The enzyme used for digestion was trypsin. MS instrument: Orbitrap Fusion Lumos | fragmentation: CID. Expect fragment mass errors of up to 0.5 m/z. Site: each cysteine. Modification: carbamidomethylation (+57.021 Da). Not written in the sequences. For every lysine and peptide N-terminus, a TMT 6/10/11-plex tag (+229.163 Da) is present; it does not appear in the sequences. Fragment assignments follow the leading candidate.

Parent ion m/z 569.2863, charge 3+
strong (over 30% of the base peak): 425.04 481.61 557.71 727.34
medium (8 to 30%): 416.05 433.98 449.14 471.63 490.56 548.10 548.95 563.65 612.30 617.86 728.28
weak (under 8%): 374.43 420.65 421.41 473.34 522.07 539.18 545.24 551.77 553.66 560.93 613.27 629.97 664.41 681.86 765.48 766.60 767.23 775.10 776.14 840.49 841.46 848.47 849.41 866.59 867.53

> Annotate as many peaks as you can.
y_3 +NCR at 449.14; y_4 +Y at 612.30; y_5 +D at 727.34; y_6 +L at 840.49; y_7(2+) +T at 471.63; b_4 at 664.41; b_5 +T at 765.48; b_6 +T at 866.59; b_6(2+) at 433.98; b_7(2+) +L at 490.56; b_8(2+) +D at 548.10; b_11(2+) +YNC at 766.60; b_6-18(2+) at 425.04; b_7-18(2+) at 481.61; y_4 isotope at 613.27

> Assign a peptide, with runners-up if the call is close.
AVYTTTLDYNCR (confidence 99%)

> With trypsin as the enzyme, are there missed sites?
None present.

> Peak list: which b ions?
b4, b5, b6, b7, b8 and b11.